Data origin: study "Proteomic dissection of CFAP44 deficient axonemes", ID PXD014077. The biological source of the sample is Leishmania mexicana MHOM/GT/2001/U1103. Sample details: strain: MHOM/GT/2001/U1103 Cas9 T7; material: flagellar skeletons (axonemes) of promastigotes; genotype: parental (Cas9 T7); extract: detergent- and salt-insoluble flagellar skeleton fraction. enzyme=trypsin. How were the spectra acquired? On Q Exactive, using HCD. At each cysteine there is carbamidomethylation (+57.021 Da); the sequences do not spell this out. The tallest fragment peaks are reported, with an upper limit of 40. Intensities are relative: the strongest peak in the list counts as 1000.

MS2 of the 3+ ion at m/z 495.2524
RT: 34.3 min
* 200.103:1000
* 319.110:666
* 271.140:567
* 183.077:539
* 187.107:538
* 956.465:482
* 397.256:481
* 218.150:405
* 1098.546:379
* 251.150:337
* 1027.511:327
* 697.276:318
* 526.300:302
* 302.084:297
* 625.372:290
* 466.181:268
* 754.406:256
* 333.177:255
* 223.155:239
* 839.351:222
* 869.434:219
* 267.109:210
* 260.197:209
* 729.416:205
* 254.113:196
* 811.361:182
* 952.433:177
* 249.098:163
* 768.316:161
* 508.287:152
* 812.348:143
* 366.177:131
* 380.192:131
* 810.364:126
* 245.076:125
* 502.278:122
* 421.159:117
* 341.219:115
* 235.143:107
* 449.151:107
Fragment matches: 187.11: b2, 260.20: y2, 271.14: int AQA, 366.18: int VEH, 380.19: int EHI, 397.26: y3, 508.29: y4-H2O, 526.30: y4, 625.37: y5, 754.41: y6, 869.43: y7, 956.47: y8, 1027.51: y9, 1098.55: y10
Candidate sequences:
  SVAQAASDEVEHIK 99%
Mods: none
Theoretical neutral mass: 1482.7314 Da
Share of listed intensity explained: 40%
Bonds covered: 10 of 13
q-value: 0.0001